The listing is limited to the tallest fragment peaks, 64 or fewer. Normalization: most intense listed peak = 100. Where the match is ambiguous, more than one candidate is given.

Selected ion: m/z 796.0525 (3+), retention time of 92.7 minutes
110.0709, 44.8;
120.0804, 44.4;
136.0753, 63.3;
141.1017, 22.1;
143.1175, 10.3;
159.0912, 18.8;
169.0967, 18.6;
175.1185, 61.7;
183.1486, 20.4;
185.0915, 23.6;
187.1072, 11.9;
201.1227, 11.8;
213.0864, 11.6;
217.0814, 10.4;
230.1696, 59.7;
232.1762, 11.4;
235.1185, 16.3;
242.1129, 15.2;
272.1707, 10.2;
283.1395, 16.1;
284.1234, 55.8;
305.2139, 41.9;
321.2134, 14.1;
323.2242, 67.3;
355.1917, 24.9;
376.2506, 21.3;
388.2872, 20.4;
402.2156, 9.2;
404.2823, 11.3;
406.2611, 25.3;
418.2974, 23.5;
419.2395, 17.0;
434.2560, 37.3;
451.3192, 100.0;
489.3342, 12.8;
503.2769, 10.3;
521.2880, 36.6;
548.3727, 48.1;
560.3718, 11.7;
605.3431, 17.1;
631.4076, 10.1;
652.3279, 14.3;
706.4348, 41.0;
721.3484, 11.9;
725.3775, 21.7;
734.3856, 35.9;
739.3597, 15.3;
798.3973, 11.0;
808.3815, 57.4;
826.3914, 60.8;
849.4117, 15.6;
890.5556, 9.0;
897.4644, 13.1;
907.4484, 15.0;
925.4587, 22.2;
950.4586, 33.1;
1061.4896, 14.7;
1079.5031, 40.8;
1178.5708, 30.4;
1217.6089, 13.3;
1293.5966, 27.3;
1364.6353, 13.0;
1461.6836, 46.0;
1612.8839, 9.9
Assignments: y1 +R 175.1185; y3 +LM 419.2395; y5 +SV 605.3431; y6 +E 734.3856; y7 +D 849.4117; y8 +T 950.4586; y9 +E 1079.5031; y10 +V 1178.5708; y11 +D 1293.5966; y12 +A 1364.6353; y13 +P 1461.6836; b1 +[TMTpro]-E 434.2560; b2 +S 521.2880; b3 +M 652.3279; b4 +S 739.3597; b5 +S 826.3914; b6 +V 925.4587; y3-17 402.2156; y9-18 1061.4896; b2-18 503.2769; b4-18 721.3484; b5-18 808.3815; b6-18 907.4484; a1 406.2611; a5 798.3973; a6 897.4644; int PAD 284.1234; tag ion 305.2139
Ranked matches: {"[TMTpro]-ESMSSVPADVETDESVLMR": "99%"}
Mods: a TMTpro tag on the N-terminus; Chemical formula: C92[13C]7H165N23[15N]2O38S2; Precursor error: -0.3 ppm; Matched intensity: 47%; Bond coverage: 16 of 18; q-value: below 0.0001; From protein: Histone RNA hairpin-binding protein (Slbp, P97440); Position in protein: 119-137; Measured neutral mass: 2385.136 Da

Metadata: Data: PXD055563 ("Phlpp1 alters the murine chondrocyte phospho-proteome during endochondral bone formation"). Species: Mus musculus. Recorded for this sample: material: chondrocytes; extract: total protein (unenriched); fraction: 09. Protein cleavage by trypsin. MS used: Orbitrap Fusion Lumos.